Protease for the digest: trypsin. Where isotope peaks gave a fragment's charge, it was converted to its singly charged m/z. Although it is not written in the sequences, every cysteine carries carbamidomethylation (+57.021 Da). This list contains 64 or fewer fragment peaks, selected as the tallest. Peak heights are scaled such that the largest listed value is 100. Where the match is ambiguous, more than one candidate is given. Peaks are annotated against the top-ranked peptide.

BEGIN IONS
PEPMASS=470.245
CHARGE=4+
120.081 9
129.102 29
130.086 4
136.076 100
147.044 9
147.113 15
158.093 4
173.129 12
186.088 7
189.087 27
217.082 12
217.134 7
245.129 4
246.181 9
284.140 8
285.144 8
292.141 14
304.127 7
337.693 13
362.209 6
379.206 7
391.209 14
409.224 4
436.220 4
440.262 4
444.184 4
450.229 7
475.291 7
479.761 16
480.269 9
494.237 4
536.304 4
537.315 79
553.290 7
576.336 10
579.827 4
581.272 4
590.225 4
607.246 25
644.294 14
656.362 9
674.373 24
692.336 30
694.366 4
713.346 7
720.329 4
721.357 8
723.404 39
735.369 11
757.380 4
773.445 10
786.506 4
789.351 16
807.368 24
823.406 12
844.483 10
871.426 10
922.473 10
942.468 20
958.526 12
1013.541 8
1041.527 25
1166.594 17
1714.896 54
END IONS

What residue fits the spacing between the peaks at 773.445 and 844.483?
Observed difference: 71.038. Matching residue: alanine (A). Residue mass: 71.037.

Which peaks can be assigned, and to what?
y1 +K (147.113) | y2 +V (246.181) | y4 +GH (440.262) | y5 +P (537.315) | y6 +H (674.373) | y6(2+) (337.693) | y7 +V (773.445) | y8 +A (844.483) | y9 +N (958.526) | y9(2+) (479.761) | y10(2+) +I (536.304) | y11(2+) +S (579.827) | y15(3+) (553.290) | y16 +G (1714.896) | b5 (607.246) | b5(2+) (304.127) | b6 +I (720.329) | b7 +S (807.368) | y1-H2O (129.102) | y1-NH3 (130.086) | b5-NH3 (590.225) | b7-H2O (789.351) | a6 (692.336) | NA-CO internal (158.093) | NA internal (186.088) | HPG internal (292.141) | VHPG internal (391.209) | GDRD internal (444.184) | Imm-Y (136.076)

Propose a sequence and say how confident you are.
YGDRDISINAVHPGHVK
Probability: 99%
Also possible: -

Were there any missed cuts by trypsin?
n = 1; after R4.

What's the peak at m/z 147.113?
m/z 147.113 represents y1, namely the last residue (K), charge 1+.